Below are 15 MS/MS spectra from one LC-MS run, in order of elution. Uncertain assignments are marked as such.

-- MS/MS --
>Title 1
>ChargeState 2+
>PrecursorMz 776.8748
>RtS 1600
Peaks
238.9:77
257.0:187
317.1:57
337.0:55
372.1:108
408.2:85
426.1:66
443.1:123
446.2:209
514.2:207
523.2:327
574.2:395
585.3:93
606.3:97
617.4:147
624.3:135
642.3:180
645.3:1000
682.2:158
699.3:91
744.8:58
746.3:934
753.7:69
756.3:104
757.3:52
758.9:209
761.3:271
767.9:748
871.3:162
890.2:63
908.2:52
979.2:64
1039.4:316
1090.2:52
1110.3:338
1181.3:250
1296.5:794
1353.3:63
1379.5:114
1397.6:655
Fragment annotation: 238.9: y_2-H2O, 257.0: y_2, 317.1: b_1, 372.1: y_3, 426.1: y_4-NH3, 443.1: y_4, 446.2: b_2, 514.2: y_5, 574.2: b_3, 585.3: y_6, 617.4: a_4, 645.3: b_4, 682.2: y_7, 746.3: a_5, 756.3: b_5-H2O, 761.3: y_8-H2O, 767.9: precursor-H2O++, 871.3: b_6, 890.2: y_9-H2O, 908.2: y_9, 1039.4: b_8, 1110.3: b_9, 1296.5: b_11, 1379.5: b_12-H2O, 1397.6: b_12
Putative peptide: [TMT6plex]-SEQAEPPAAADTH [0.99]

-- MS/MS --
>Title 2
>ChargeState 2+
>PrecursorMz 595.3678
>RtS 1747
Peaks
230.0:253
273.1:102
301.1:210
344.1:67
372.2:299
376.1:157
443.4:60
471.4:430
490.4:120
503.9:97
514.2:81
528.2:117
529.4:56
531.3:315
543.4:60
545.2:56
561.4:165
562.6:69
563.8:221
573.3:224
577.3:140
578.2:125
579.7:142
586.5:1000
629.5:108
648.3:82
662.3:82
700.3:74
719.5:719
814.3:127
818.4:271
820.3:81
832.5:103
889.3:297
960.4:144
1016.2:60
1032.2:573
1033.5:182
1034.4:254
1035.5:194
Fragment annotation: 273.1: a_1, 301.1: b_1, 344.1: a_2, 372.2: b_2, 376.1: y_1, 443.4: a_3, 471.4: b_3, 490.4: y_2, 528.2: b_4, 543.4: y_3-H2O, 561.4: y_3, 586.5: precursor-H2O++, 629.5: b_5, 662.3: y_4, 700.3: b_6, 719.5: y_5, 814.3: b_7, 818.4: y_6, 889.3: y_7
Putative peptide: [TMT6plex]-AAVGTANK[TMT6plex] [0.99]

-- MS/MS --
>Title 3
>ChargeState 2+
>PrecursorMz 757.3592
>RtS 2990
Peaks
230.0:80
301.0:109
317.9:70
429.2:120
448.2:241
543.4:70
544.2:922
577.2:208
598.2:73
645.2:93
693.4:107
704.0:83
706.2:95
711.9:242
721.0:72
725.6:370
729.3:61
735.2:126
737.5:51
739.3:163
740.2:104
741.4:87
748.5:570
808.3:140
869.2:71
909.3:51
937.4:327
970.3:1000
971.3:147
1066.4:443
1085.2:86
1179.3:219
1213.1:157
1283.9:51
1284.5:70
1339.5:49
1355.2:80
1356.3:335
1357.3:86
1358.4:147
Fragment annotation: 301.0: b_1, 317.9: y_2-NH3, 429.2: b_2, 448.2: y_3, 543.4: y_8++, 544.2: b_3, 577.2: y_4, 598.2: y_9-H2O++, 645.2: b_4, 706.2: y_5, 748.5: precursor-H2O++, 808.3: b_5, 869.2: y_6, 909.3: a_6, 937.4: b_6, 970.3: y_7, 971.3: y_7 13C, 1066.4: b_7, 1085.2: y_8, 1339.5: b_9
Putative peptide: [TMT6plex]-AQDTYEELC[Carbamidomethyl]R [0.99]

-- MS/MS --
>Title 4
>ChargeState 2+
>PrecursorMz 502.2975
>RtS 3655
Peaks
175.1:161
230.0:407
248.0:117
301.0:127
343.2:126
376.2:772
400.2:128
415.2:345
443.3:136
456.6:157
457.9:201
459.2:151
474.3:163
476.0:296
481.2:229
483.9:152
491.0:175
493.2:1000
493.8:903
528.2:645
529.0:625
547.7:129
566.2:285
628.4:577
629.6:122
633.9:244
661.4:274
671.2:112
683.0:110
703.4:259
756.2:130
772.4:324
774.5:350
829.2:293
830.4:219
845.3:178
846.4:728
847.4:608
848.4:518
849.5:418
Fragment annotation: 175.1: y_1, 301.0: b_1, 415.2: b_2, 476.0: y_4, 493.2: precursor-H2O++, 528.2: b_3, 703.4: y_6, 772.4: b_5, 829.2: b_6
Putative peptide: [TMT6plex]-ANLPFGR [0.95]

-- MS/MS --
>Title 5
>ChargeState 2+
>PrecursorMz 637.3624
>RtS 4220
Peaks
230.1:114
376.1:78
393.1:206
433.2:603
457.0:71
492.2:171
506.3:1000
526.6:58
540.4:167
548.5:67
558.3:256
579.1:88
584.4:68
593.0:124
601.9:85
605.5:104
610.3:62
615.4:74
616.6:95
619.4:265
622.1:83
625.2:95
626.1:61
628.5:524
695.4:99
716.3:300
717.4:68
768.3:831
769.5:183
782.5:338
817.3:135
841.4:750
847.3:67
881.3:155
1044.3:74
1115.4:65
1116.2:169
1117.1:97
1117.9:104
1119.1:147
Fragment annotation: 376.1: y_1, 393.1: b_1, 433.2: y_2, 492.2: b_2, 548.5: y_3, 579.1: b_3, 628.5: precursor-H2O++, 695.4: y_4, 782.5: y_5, 841.4: b_5, 881.3: y_6
Putative peptide: [TMT6plex]-YVSFDGK[TMT6plex] [0.99]

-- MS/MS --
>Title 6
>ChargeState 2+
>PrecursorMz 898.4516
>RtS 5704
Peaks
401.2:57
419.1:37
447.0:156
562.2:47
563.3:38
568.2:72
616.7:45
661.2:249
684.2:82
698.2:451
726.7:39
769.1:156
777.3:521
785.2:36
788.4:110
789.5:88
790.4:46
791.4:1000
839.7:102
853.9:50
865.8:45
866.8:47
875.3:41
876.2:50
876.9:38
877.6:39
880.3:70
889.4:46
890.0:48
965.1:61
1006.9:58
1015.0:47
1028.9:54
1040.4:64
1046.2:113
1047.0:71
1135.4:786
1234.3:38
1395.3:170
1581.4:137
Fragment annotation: 568.2: b_9++, 661.2: y_5, 698.2: b_11++, 791.4: b_12++, 839.7: b_13++, 889.4: precursor-H2O++, 965.1: b_7, 1135.4: b_9, 1395.3: b_11, 1581.4: b_12
Putative peptide: [TMT6plex]-HGNPNSEGLPYWPV [0.99]

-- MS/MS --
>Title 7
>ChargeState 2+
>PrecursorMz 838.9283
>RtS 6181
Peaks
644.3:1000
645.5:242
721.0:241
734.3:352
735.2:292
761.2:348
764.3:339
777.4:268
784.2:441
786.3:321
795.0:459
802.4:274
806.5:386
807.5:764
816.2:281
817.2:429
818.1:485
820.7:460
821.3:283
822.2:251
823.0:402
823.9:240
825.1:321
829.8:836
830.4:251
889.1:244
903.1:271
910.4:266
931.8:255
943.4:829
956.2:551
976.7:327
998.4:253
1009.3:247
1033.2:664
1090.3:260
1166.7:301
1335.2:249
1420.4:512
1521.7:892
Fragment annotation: 644.3: b_4, 645.5: b_4 13C, 734.3: y_6, 829.8: precursor-H2O++, 943.4: b_7, 1033.2: y_9, 1521.7: b_12
Putative peptide: [TMT6plex]-LSTLPSDFC[Carbamidomethyl]GLTH [0.55]

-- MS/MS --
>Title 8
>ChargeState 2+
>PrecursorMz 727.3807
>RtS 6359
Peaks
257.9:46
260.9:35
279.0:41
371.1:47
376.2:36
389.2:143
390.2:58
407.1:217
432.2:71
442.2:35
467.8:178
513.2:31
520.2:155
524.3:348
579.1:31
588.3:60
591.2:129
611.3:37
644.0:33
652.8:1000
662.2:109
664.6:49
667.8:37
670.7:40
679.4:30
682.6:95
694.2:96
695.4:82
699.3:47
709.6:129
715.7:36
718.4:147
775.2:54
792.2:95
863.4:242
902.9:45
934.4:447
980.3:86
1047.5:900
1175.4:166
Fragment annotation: 279.0: y_2, 407.1: y_3, 520.2: y_4, 591.2: y_5, 662.2: y_6 or b_4-NH3, 679.4: b_4, 718.4: precursor-H2O++, 792.2: b_5, 863.4: b_6, 934.4: b_7, 1047.5: b_8
Putative peptide: [TMT6plex]-YASQLAAIQEM [0.99]

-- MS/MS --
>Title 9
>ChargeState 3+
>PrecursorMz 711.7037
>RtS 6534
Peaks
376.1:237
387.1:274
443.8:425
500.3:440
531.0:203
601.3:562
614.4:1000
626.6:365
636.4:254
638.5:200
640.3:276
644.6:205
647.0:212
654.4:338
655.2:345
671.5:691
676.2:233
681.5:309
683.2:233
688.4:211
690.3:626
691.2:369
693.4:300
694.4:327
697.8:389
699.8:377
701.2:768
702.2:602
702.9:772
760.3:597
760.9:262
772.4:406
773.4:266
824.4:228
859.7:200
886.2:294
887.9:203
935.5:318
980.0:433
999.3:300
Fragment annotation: 387.1: b_5++ or y_8++, 601.3: b_9++, 614.4: y_6, 681.5: b_10++, 683.2: y_7-H2O, 701.2: y_7, 760.3: b_12++, 772.4: y_8, 886.2: b_6, 887.9: b_15++, 935.5: b_16-H2O++, 980.0: b_17++, 999.3: b_7
Putative peptide: [TMT6plex]-C[Carbamidomethyl]ALQALIDSC[Carbamidomethyl]ASPASLAR [0.90]

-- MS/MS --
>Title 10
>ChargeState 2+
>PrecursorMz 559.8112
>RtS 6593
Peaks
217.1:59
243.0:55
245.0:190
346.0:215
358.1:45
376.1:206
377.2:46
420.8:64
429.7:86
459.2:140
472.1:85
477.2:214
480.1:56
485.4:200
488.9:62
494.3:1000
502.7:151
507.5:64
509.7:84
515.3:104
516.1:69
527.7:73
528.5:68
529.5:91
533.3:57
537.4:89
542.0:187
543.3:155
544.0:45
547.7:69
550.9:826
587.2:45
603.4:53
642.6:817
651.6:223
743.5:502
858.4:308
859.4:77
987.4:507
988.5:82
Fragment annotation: 243.0: y_2-H2O, 358.1: y_3-H2O, 376.1: y_3, 377.2: y_3 13C, 459.2: y_4-H2O, 472.1: b_2, 477.2: y_4, 529.5: b_3, 550.9: precursor-H2O++, 642.6: b_4, 743.5: b_5, 858.4: b_6, 859.4: b_6 13C, 987.4: b_7, 988.5: b_7 13C
Putative peptide: [TMT6plex]-LEGLTDEI [0.99]

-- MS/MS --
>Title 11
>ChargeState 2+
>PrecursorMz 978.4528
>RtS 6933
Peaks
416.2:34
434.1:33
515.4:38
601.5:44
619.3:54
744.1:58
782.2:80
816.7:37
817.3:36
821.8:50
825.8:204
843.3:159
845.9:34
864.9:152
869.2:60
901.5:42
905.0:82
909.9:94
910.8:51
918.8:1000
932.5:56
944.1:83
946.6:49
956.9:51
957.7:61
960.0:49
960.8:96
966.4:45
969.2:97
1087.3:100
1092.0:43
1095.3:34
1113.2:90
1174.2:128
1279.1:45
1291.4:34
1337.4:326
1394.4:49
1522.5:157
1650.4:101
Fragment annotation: 416.2: b_1, 434.1: y_3, 619.3: y_5, 744.1: b_4, 782.2: y_6, 843.3: b_5, 869.2: y_7, 944.1: a_6, 966.4: y_8-H2O, 969.2: precursor-H2O++, 1087.3: b_7, 1095.3: y_9-H2O, 1113.2: y_9, 1174.2: b_8, 1337.4: b_9, 1394.4: b_10, 1522.5: b_11, 1650.4: b_12
Putative peptide: [TMT6plex]-WVNDVEDSYGQQWT [0.99]

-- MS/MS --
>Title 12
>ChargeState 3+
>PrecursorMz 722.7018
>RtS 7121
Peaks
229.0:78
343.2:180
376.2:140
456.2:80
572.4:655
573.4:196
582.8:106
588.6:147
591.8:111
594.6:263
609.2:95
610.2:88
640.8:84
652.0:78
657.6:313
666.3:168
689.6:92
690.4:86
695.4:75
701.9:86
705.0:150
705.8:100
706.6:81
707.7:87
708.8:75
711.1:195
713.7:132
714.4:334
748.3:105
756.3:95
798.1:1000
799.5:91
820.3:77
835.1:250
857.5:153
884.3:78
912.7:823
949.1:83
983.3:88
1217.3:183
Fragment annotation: 343.2: y_4++, 376.2: y_1, 572.4: y_3, 573.4: y_3 13C, 609.2: a_5, 640.8: b_11++, 707.7: y_11++, 798.1: b_14++, 799.5: y_5
Putative peptide: TSDFWDSLQEASNLPVK[TMT6plex] [0.90]

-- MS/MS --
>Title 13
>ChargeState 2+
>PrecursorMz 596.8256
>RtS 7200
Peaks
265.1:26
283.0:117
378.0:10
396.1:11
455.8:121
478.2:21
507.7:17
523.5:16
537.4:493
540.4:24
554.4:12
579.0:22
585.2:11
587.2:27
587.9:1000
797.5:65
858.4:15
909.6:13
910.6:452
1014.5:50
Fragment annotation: 265.1: y_2-H2O, 283.0: y_2, 540.4: b_2, 587.9: precursor-H2O++, 797.5: b_5, 910.6: b_6
Putative peptide: [TMT6plex]-YFSGLIYT [0.80]

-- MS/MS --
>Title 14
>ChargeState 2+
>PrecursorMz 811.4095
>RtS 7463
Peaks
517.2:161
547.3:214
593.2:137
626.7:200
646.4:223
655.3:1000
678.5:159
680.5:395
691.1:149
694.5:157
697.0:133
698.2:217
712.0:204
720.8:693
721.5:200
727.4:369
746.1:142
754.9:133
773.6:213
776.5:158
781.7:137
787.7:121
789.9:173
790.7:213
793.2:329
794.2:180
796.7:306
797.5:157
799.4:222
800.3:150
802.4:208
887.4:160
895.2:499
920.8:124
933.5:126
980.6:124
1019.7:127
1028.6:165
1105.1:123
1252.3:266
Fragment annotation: 517.2: y_4, 593.2: b_3, 721.5: b_4, 727.4: y_6, 802.4: precursor-H2O++, 895.2: b_6
Putative peptide: [TMT6plex]-SIYQSSPLFGMY [0.85]

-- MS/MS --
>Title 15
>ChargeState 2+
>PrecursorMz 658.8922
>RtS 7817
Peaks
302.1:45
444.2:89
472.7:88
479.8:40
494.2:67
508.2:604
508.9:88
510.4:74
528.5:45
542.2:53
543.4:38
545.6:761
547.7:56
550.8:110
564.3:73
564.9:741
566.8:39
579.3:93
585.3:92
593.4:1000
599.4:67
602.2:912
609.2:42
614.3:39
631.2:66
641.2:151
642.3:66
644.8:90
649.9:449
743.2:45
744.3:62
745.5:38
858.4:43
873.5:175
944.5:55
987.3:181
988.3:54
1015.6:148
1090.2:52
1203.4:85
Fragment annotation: 302.1: y_3, 444.2: y_5, 649.9: precursor-H2O++, 873.5: b_6, 944.5: b_7, 1015.6: b_8
Putative peptide: [TMT6plex]-STWLGVAALGL [0.80]

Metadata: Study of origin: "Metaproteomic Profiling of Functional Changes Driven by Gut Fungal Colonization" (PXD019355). The analysed material came from Mus musculus. Sample conditions: material: jejunal tissue. Enzymatic digestion was performed using trypsin. The measurements used Orbitrap Fusion Lumos as the mass spectrometer and CID for fragmentation. Low-resolution MS/MS; allow 0.5 m/z on fragment masses.